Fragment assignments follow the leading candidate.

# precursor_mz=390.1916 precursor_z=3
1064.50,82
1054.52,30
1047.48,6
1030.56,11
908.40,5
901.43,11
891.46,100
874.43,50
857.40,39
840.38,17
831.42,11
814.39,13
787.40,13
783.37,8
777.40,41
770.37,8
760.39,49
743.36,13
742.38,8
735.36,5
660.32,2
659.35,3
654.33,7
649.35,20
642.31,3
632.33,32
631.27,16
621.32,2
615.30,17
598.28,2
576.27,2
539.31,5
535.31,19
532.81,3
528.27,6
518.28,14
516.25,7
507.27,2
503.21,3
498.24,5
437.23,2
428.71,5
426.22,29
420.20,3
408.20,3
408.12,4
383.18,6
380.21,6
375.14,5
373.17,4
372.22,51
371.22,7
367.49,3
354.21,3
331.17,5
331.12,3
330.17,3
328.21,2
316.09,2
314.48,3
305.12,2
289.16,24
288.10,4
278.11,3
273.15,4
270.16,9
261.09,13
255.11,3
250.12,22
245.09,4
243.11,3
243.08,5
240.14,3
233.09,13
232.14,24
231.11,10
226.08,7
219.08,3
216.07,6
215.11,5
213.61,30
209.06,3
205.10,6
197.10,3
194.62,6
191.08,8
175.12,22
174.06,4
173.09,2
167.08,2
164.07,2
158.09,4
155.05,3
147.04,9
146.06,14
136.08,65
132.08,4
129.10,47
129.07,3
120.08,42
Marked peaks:
* 175.12 = y1
* 232.14 = y2
* 194.62 = y3 2+
* 535.31 = y4
* 649.35 = y5
* 891.46 = y7
* 1054.52 = y8
* 278.11 = b2
* 158.09 = y1-NH3
* 215.11 = y2-NH3
* 371.22 = y3-NH3
* 518.28 = y4-NH3
* 632.33 = y5-NH3
* 760.39 = y6-NH3
* 874.43 = y7-NH3
* 261.09 = b2-NH3
* 250.12 = a2
* 243.11 = internal NQ
* 120.08 = immonium F
* 136.08 = immonium Y
Candidate peptides: {"NYNQNFRGR": 0.99}
Modifications: none
Calculated mass: 1167.5534 Da
Precursor mass error: -0.3 ppm
Intensity explained: 41%
Taxon: Homo sapiens

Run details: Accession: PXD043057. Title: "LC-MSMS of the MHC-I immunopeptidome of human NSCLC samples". Sample: Homo sapiens. Recorded for this sample: material: lung tumor tissue; clinical group: non-small cell lung carcinoma; extract: MHC class I immunoprecipitation (W6/32), eluted peptides. Peptides analyzed as is, no protease digest. These spectra were measured on orbitrap.